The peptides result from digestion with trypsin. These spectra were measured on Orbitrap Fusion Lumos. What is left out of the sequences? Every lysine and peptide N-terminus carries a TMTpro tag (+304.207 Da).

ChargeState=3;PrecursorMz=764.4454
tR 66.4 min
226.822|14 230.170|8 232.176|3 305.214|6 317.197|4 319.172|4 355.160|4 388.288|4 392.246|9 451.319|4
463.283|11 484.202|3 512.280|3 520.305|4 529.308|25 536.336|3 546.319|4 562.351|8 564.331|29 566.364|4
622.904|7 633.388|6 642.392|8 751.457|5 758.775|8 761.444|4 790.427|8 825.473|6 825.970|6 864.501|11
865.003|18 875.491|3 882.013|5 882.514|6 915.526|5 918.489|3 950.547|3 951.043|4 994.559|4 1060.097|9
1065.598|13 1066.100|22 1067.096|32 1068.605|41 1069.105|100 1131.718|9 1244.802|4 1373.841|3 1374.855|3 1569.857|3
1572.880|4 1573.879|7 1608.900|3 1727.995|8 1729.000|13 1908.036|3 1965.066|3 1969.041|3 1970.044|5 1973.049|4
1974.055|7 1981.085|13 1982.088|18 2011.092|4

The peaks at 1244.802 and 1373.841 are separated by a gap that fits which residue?
The spacing of 129.039 matches glutamate (E), whose residue mass is 129.043.

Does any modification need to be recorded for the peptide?
None to report.

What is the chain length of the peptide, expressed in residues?
16 residues in total.

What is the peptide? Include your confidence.
1. SATPEQELGKLPLGSR, 99%

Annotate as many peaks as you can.
564.331 is b3+, 529.308 is y5+, 865.003 is y13++ iso1, 1729.000 is y13+ iso1, 463.283 is b2+, 864.501 is y13++, 392.246 is b1+, 1131.718 is y8+, 642.392 is y6+, 758.775 is prec-NH3+++, 1727.995 is y13+, 790.427 is b5+, 622.904 is y9++, 825.970 is b10++ iso1, 882.514 is b11++ iso1, 305.214 is cleaved tag, 825.473 is b10++, 882.013 is b11++, 751.457 is y11++, 355.160 is internal PEQ, 951.043 is y15++ iso1, 546.319 is b3-H2O+, 1244.802 is y9+, 319.172 is y3+, 566.364 is y8++, 536.336 is a3+, 950.547 is y15++, 1374.855 is y10+ iso1, 918.489 is b6+, 484.202 is internal PEQE, 512.280 is y5-NH3+, 1373.841 is y10+

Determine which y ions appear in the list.
y3, y5, y6, y8, y9, y10, y11, y13 and y15.

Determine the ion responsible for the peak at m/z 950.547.
m/z: 950.547 | Ion: y15++ | Description: the last 15 residues (ATPEQELGKLPLGSR), charge 2+

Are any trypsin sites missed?
1, after K10.

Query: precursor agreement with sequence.
Error +0.1 ppm vs. calculated m/z 764.4453.